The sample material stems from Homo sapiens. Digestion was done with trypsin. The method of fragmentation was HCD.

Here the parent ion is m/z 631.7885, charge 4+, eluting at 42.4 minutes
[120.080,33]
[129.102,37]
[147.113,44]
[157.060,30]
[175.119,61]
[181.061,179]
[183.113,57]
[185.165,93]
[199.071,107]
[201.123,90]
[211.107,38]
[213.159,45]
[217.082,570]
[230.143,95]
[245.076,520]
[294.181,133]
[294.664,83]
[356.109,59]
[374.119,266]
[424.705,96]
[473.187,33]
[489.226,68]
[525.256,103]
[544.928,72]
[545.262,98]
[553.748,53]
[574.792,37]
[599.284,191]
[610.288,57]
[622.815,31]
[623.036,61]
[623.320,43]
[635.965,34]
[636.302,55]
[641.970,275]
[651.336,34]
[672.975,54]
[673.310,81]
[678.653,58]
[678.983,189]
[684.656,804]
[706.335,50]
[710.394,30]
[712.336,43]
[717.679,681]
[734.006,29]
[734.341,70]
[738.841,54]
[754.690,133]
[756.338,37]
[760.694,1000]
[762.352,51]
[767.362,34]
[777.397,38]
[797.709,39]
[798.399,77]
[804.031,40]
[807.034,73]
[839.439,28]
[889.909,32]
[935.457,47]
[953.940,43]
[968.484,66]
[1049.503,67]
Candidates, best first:
1. DEEVQQYREQLEEMEERQR (confidence 99%)
PTMs: none
Calculated monoisotopic mass: 2523.1296 Da
Share of listed intensity explained: 67%
Backbone bonds with an ion: 14 of 18
Neutral mass: 2523.125 Da
Interpreted peaks: y17+++ (760.694); y15+++ (684.656); y16+++ (717.679); a2 (217.082); b2 (245.076); y14+++ (641.970); b3 (374.119); y13+++ (599.284); y12+++ isotope (545.262); y6++ (424.705); y3++ (230.143); y4++ (294.664); y12+++ (544.928); y7++ (489.226); y1 (175.119); b3-H2O (356.109); y9++ (610.288); y11++ (738.841); y8++ (553.748); y14-NH3++ (953.940); b4 (473.187); y13-NH3++ (889.909)